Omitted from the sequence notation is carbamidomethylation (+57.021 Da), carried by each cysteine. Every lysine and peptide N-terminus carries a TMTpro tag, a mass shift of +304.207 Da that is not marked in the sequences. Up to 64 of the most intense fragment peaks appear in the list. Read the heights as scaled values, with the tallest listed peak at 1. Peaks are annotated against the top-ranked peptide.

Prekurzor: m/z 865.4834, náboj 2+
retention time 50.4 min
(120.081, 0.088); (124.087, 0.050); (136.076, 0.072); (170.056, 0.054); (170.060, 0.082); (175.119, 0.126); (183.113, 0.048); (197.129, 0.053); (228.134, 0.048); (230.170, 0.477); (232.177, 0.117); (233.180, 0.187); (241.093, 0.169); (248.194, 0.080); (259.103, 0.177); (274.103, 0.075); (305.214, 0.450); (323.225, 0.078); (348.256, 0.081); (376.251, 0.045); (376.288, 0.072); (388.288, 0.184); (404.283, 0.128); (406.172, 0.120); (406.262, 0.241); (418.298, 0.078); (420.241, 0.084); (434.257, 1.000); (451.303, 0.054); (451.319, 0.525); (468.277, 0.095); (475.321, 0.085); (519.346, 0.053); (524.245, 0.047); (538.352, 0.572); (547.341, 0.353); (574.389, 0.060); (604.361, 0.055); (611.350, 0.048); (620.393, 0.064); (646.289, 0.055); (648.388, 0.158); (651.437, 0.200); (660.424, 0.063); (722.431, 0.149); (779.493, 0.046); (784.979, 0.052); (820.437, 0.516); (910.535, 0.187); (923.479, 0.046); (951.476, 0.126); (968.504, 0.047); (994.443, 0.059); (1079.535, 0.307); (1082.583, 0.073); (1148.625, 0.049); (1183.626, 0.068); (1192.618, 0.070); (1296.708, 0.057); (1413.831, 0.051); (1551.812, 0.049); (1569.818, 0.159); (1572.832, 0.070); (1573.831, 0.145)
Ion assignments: int. TGD = 274.10; cleaved tag = 305.21; a1 = 406.26; b1 = 434.26; y1 = 451.32; a2 = 519.35; y2 = 538.35; b2 = 547.34; a3 = 620.39; b3 = 648.39; y3 = 651.44; y4 = 779.49; b5 = 820.44; y5 = 910.54; a6 = 923.48; b6 = 951.48; b7 = 1079.54; y7 = 1082.58; y8 = 1183.63; b8 = 1192.62; y9 = 1296.71
Candidate peptides:
1) ELTGDMQLSK (prob. 0.99)
Mods: only the fixed ones
Formula: C62[13C]14H130N14[15N]4O24S
Precursor error: -3.2 ppm
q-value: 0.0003
From protein: Activating signal cointegrator 1 complex subunit 3 (Ascc3, F1LPQ2)
Residues: 564-573
Observed mass: 1728.952 Da
Order taken from the database: G4-D5

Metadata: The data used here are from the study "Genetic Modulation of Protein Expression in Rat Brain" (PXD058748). Sample: Rattus norvegicus. Conditions of this sample: material: whole brain. The peptides come from proteins digested with trypsin. How were the spectra acquired? On Orbitrap Fusion, using HCD.